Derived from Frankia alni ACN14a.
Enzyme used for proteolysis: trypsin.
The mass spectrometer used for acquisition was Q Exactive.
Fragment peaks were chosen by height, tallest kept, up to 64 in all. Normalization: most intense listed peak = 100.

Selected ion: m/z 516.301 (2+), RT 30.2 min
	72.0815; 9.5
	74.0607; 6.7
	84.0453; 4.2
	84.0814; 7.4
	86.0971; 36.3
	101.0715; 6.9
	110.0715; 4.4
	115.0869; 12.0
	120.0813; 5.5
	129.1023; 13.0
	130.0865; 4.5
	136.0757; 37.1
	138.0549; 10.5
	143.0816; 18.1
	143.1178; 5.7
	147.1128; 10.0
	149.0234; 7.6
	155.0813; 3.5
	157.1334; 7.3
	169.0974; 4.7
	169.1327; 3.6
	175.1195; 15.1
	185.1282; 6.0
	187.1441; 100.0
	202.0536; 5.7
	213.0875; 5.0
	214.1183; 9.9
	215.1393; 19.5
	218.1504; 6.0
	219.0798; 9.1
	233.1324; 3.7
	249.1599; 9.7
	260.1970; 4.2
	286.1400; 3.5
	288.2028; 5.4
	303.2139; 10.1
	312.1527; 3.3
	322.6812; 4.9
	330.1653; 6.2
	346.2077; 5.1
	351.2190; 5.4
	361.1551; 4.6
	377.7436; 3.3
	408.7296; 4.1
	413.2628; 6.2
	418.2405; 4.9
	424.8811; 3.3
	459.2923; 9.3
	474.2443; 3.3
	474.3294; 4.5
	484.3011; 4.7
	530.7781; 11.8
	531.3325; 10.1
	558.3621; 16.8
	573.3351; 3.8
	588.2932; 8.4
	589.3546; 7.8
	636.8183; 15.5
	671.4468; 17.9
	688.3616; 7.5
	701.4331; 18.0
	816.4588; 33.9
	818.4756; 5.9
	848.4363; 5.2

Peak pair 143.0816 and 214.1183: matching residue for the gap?
The distance between the peaks is 71.0367, which fits the residue mass of alanine (A), 71.0371.

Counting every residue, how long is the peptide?
Number of residues: 10.

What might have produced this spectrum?
AAAM(ox)IVLQAK
How sure: very strong, 99%

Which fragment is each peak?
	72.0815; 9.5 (immonium V)
	74.0607; 6.7 (n/a)
	84.0453; 4.2 (immonium Q-NH3)
	84.0814; 7.4 (immonium K-NH3)
	86.0971; 36.3 (immonium L/I)
	101.0715; 6.9 (immonium Q)
	110.0715; 4.4 (n/a)
	115.0869; 12.0 (a2+)
	120.0813; 5.5 (n/a)
	129.1023; 13.0 (y1-H2O+)
	130.0865; 4.5 (y1-NH3+)
	136.0757; 37.1 (n/a)
	138.0549; 10.5 (n/a)
	143.0816; 18.1 (b2+)
	143.1178; 5.7 (n/a)
	147.1128; 10.0 (y1+)
	149.0234; 7.6 (n/a)
	155.0813; 3.5 (n/a)
	157.1334; 7.3 (n/a)
	169.0974; 4.7 (n/a)
	169.1327; 3.6 (n/a)
	175.1195; 15.1 (n/a)
	185.1282; 6.0 (n/a)
	187.1441; 100.0 (n/a)
	202.0536; 5.7 (n/a)
	213.0875; 5.0 (n/a)
	214.1183; 9.9 (b3+)
	215.1393; 19.5 (n/a)
	218.1504; 6.0 (y2+)
	219.0798; 9.1 (n/a)
	233.1324; 3.7 (n/a)
	249.1599; 9.7 (n/a)
	260.1970; 4.2 (n/a)
	286.1400; 3.5 (n/a)
	288.2028; 5.4 (n/a)
	303.2139; 10.1 (n/a)
	312.1527; 3.3 (n/a)
	322.6812; 4.9 (n/a)
	330.1653; 6.2 (n/a)
	346.2077; 5.1 (y3+)
	351.2190; 5.4 (n/a)
	361.1551; 4.6 (b4+)
	377.7436; 3.3 (n/a)
	408.7296; 4.1 (n/a)
	413.2628; 6.2 (n/a)
	418.2405; 4.9 (n/a)
	424.8811; 3.3 (n/a)
	459.2923; 9.3 (y4+)
	474.2443; 3.3 (b5+)
	474.3294; 4.5 (n/a)
	484.3011; 4.7 (parent-CH4SO++)
	530.7781; 11.8 (n/a)
	531.3325; 10.1 (n/a)
	558.3621; 16.8 (y5+)
	573.3351; 3.8 (n/a)
	588.2932; 8.4 (n/a)
	589.3546; 7.8 (n/a)
	636.8183; 15.5 (n/a)
	671.4468; 17.9 (y6+)
	688.3616; 7.5 (n/a)
	701.4331; 18.0 (n/a)
	816.4588; 33.9 (n/a)
	818.4756; 5.9 (y7+)
	848.4363; 5.2 (n/a)

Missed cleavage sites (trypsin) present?
Missed cleavages: none.

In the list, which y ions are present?
y1, y2, y3, y4, y5, y6 and y7.

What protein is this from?
Peptide chain release factor 2 (prfB, Q0RR11), residues 282 to 291.

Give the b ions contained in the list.
b2, b3, b4 and b5.